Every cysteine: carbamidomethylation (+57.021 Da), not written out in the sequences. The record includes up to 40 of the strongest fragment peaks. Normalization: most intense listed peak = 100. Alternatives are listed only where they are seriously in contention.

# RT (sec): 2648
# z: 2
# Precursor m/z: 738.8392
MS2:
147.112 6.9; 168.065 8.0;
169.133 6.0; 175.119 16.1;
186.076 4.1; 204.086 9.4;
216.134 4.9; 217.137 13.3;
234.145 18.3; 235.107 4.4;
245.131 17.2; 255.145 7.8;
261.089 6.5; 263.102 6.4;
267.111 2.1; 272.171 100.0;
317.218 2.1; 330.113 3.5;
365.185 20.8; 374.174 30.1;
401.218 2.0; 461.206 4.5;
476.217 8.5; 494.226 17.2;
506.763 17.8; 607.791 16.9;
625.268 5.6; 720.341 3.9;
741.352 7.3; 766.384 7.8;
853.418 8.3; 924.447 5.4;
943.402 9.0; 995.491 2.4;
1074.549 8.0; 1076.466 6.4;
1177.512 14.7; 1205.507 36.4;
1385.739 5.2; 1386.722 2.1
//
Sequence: FDSDAASPREEPR
Estimated confidence: 0.90
Calculated monoisotopic mass: 1475.6641 Da | Matched intensity: 53% | Bonds covered: 5 of 12 | Source protein: HLA class I histocompatibility antigen, B alpha chain (HLA-B, P01889) | Position in protein: 60-72 | Organism: Homo sapiens | Measured neutral mass: 1475.664 Da | Order not fixed by the main ion series: F1-D2, S3-D4, A5-E10
Annotation: y1 = 175.119, a2 = 235.107, y2-NH3 = 255.145, b2 = 263.102, y2 = 272.171, y3 = 401.218, y9 2+ = 506.763, y11 2+ = 607.791, y6-NH3 = 766.384, y7-NH3 = 853.418, y8-NH3 = 924.447, y9-NH3 = 995.491, b10 = 1076.466, a11 = 1177.512, b11 = 1205.507

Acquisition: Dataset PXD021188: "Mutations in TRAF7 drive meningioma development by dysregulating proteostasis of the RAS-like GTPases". Sample: Homo sapiens. The sample: material: primary meningeal cells; extract: tryptic digest, total proteome. Protein cleavage by trypsin. These spectra were measured on Q Exactive HF.